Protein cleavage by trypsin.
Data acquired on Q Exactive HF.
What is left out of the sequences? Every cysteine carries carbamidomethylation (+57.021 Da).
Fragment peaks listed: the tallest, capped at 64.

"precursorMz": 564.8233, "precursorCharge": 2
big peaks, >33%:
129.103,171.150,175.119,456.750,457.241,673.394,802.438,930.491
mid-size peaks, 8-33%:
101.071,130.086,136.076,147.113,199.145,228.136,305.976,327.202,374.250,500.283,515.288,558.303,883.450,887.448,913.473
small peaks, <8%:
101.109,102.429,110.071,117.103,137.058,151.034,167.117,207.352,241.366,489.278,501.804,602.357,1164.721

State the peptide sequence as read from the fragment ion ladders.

At charge 2+, a precursor m/z of 564.8233 gives a neutral mass of 1127.632 Da.

y series (read from the C-terminus; start 19.018, water plus a proton):
y1 175.119: +156.101 = R
y3 374.250: +199.131 = maybe A + K; order not shown
y4 489.278: +115.028 = D
y5 602.357: +113.079 = L/I
y6 673.394: +71.037 = A
y7 802.438: +129.044 = E
y8 930.491: +128.053 = Q
Step from the final y ion to the whole peptide (MH+): 198.15 = a mass that would fit V + V

b ladder (N-terminus first), start = proton (1.007):
b2 199.145: +198.138 = a mass that would fit V + V
b3 327.202: +128.057 = Q

Together the steps give (198.138 Da)QEALD(199.131 Da)R, with each open stretch written as its mass. L = Leu or Ile.

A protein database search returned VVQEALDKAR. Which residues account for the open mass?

VV weighs 198.137, for the gap of 198.138.
KA weighs 199.132, for the gap of 199.131.
Whole peptide: calculated 1127.630 Da, measured 1127.632.

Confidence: 99%
Ions assigned:
Q immonium	101.071
a2	171.150
y1	175.119
b2	199.145
int VQ	228.136
b3	327.202
y3	374.250
y8-H2O++	456.750
y8-NH3++	457.241
y4	489.278
y9++	515.288
y5	602.357
y6	673.394
y7	802.438
y8-NH3	913.473
y8	930.491